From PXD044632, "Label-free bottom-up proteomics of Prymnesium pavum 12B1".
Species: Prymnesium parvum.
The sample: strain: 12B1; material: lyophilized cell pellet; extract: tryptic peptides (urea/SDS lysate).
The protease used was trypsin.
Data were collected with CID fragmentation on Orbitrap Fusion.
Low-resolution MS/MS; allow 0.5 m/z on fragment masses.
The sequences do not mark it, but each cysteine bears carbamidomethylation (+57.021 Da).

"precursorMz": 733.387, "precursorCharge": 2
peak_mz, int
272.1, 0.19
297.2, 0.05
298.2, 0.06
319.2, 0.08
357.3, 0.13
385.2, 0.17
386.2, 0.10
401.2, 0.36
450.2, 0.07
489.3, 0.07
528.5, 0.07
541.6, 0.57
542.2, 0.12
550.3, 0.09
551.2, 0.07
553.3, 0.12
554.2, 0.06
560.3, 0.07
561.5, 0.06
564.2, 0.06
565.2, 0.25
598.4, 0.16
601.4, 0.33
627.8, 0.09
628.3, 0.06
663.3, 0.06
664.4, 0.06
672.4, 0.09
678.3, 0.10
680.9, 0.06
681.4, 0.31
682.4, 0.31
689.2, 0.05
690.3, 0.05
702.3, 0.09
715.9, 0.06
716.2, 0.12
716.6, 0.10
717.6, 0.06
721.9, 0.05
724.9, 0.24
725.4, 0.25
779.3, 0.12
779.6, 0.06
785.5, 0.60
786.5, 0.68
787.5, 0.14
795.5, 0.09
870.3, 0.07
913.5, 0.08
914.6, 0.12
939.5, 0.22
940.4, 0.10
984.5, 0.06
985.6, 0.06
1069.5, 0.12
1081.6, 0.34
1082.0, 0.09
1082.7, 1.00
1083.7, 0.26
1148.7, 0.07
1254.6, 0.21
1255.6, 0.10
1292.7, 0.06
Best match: GVDLPAQPQAGLGSR
P(correct): 0.99
Theoretical neutral mass: 1464.7685 Da | Bonds covered: 8 of 14 | Protein's organism: Prymnesium parvum | Precursor neutral mass: 1464.759 Da
Fragment matches: y8 785.5, y11^2+ 541.6, y11 1081.6, b7 681.4, precursor-NH3^2+ 725.4, b3 272.1, b4 385.2, a4 357.3, b6 553.3, y9 913.5, y3 319.2, y6 560.3, y5 489.3, y13-NH3 1292.7, b7-NH3 664.4, b6 isotope 554.2, b7-H2O 663.3, y10 984.5